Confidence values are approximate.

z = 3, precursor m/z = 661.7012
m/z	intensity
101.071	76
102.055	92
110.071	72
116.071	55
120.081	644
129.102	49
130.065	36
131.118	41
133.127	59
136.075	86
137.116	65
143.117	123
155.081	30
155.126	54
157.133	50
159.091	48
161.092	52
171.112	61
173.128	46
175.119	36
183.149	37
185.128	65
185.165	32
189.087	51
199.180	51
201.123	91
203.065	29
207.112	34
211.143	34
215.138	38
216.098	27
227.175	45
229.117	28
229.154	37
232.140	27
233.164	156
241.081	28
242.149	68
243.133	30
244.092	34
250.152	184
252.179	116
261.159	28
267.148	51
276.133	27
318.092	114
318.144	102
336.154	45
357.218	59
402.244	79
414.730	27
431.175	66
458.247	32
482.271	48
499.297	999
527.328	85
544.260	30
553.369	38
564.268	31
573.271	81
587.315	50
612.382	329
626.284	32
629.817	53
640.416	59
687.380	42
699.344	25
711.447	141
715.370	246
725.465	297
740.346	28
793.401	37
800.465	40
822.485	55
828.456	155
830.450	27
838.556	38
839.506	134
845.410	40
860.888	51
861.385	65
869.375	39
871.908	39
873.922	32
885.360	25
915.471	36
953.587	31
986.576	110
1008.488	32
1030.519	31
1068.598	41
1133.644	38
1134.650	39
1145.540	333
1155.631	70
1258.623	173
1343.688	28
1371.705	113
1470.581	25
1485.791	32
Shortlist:
- RETLSQISDDLLIPGLGR (near certain, 99%)
Elemental formula: C85H147N25O29
Monoisotopic mass: 1982.0797 Da
Mass error: +1.1 ppm
Explained intensity: 56%
Bond coverage: 12 of 17
Source protein: DENN domain-containing protein 1B (DENND1B, Q6P3S1)
Residues: 704-721
Taxon: Homo sapiens
Ion assignments:
y5 499.297
b10 1145.540
y6 612.382
y7 725.465
b6 715.370
y5++ 250.152
b11 1258.623
b7 828.456
internal-GL-CO 143.117
internal-SDD 318.092
b12 1371.705
Imm-E 102.055
internal-LS 201.123
b10++ 573.271
y4 402.244
Imm-Q 101.071
y11 1155.631
internal-QI 242.149
internal-ISDD 431.175
internal-GL 171.112
b11++ 629.817
internal-LL-CO 199.180
b5 587.315
b4-H2O 482.271
internal-LS-CO 173.128
internal-LL 227.175
a6 687.380
y10 1068.598
a7 800.465
y8 838.556
internal-TL 215.138
internal-IP-CO 183.149
y1 175.119
internal-IP 211.143
b8++ 458.247
b10-H2O++ 564.268
b9 1030.519
internal-PG 155.081
internal-SD 203.065
internal-DL 229.117
internal-SQ 216.098
b7++ 414.730
y2 232.140

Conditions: The specimen is from Homo sapiens. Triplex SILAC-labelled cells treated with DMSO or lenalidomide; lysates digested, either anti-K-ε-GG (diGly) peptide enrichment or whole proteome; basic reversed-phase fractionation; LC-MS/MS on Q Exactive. Sample conditions: extract: whole proteome; method: triplex SILAC (light/medium/heavy), basic reversed-phase fractionation, Q Exactive; silac mix: light lenalidomide 1 uM, medium lenalidomide 10 uM, heavy DMSO; fraction: 14. Digest: trypsin. Fragmentation type: HCD.